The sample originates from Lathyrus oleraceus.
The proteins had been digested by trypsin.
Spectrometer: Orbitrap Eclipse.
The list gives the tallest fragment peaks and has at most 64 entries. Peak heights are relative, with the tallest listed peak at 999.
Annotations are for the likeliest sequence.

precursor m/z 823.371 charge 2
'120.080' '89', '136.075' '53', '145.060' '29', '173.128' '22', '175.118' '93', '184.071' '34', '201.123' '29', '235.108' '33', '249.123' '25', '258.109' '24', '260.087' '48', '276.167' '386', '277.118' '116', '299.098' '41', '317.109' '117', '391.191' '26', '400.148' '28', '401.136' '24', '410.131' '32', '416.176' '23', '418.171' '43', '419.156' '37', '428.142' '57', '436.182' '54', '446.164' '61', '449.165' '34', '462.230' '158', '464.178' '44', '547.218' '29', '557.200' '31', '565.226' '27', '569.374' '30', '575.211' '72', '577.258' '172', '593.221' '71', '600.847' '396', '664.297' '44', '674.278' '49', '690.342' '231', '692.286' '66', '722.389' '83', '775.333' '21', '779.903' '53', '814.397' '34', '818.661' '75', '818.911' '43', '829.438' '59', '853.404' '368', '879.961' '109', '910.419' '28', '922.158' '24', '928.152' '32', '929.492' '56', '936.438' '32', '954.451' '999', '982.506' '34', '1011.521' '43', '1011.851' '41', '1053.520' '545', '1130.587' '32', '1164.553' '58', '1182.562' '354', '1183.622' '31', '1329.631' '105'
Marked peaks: y1 (175.118); y2 (276.167); y3 (391.191); y4 (462.230); y5 (577.258); y6 (690.342); y7 (853.404); y8 (954.451); y9 (1053.520); y10 (1182.562); y11 (1329.631); b2 (145.060); b4 (317.109); b5 (464.178); b6 (593.221); b7 (692.286); y8-H2O (936.438); y10-H2O (1164.553); b3-H2O (184.071); b4-H2O (299.098); b5-H2O (446.164); b6-H2O (575.211); b7-H2O (674.278); a5 (436.182); a6 (565.226); a7 (664.297); int(VT-CO) (173.128); int(VT) (201.123); int(FE-CO) (249.123); int(SGD) (260.087); int(FE) (277.118); int(GDFE) (449.165); immonium F (120.080); immonium Y (136.075)
Likeliest peptide: GSGDFEVTYLDADTR, probability 99%
PTMs: none; Elemental formula: C70H104N18O28; Intensity explained: 75%; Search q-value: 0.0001; Residues whose order the peaks leave open: G1-S2, G3-D4